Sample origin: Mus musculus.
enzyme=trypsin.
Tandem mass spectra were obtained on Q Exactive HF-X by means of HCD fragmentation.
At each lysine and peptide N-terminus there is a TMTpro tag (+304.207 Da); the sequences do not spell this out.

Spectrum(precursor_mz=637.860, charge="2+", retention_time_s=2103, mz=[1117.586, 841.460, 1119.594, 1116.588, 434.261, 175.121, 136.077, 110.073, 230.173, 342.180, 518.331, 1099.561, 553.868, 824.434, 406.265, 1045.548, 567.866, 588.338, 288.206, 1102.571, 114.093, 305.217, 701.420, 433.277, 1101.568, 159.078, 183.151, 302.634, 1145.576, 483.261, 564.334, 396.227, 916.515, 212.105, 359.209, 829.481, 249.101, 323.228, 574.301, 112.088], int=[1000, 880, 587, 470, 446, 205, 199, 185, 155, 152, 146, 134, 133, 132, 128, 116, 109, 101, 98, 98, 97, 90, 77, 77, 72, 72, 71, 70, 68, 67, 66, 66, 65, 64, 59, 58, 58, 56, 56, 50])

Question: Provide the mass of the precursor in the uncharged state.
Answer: 1273.705 Da, the result of (m/z minus 1.00728) times 2.

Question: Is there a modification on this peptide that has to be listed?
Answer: Yes. On the peptide: deamidation on Q1.

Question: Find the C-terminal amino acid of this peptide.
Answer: That is arginine (R).

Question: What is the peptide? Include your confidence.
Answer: Q[Deamidated]PGIQSPSR
Confidence: 99%

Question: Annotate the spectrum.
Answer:
112.088,Imm-R-NH3
175.121,y1
305.217,tag ion
342.180,y3-NH3
359.209,y3
396.227,internal PGIQ
406.265,a1
434.261,b1
483.261,internal PGIQS
574.301,y5
588.338,b3
701.420,b4
824.434,y8-NH3
829.481,b5
841.460,y8
916.515,b6

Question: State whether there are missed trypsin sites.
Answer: Zero missed sites.